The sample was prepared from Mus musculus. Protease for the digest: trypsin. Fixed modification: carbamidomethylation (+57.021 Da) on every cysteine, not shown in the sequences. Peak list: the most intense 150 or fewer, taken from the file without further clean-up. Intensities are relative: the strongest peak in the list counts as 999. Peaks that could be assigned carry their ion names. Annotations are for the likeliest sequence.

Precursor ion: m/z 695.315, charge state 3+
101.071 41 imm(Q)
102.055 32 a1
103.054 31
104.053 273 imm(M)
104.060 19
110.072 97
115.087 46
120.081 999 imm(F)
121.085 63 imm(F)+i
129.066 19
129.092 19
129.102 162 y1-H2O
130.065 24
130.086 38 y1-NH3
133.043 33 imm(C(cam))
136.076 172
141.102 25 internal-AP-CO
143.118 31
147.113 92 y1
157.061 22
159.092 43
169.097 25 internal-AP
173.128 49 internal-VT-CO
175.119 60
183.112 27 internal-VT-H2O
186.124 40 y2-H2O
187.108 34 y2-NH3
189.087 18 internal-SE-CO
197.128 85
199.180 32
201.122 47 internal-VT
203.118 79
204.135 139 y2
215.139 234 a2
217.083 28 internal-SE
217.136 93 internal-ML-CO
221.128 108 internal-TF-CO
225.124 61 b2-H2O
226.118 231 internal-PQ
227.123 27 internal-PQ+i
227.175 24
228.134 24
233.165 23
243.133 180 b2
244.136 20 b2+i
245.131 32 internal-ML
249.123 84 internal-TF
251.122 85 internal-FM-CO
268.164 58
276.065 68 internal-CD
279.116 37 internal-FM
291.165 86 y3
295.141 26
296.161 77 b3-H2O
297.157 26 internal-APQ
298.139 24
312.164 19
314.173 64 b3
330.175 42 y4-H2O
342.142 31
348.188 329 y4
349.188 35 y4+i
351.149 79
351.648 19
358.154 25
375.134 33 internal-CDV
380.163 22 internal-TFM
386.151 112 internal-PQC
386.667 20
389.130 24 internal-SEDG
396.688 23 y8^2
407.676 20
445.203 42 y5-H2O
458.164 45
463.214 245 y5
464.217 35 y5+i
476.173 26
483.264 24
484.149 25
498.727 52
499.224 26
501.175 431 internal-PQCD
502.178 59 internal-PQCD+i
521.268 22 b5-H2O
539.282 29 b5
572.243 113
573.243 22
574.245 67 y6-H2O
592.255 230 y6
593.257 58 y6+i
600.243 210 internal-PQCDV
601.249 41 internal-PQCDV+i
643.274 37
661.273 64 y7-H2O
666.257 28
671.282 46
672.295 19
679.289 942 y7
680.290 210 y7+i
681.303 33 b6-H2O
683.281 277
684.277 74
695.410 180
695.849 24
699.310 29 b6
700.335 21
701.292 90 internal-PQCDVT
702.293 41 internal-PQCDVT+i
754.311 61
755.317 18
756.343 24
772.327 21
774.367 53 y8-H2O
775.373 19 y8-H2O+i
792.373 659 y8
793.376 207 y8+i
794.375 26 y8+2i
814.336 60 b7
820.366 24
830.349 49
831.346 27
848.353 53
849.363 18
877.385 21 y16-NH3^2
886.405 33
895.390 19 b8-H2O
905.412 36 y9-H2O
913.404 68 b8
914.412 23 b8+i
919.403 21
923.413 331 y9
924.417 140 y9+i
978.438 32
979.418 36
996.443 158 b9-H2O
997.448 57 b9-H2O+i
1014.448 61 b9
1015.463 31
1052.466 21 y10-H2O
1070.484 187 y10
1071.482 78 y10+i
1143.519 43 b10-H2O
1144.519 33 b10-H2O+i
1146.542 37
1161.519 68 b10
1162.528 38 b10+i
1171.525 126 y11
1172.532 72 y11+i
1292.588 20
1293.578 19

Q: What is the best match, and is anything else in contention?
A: ELAPQCDVTFMLSEDGSGK
How sure: very strong

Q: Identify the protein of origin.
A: Hexokinase HKDC1 (Hkdc1, Q91W97), residues 878 to 896.

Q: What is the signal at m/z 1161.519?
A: What appears at m/z 1161.519 is b10, namely the first 10 residues (ELAPQCDVTF), charge 1+.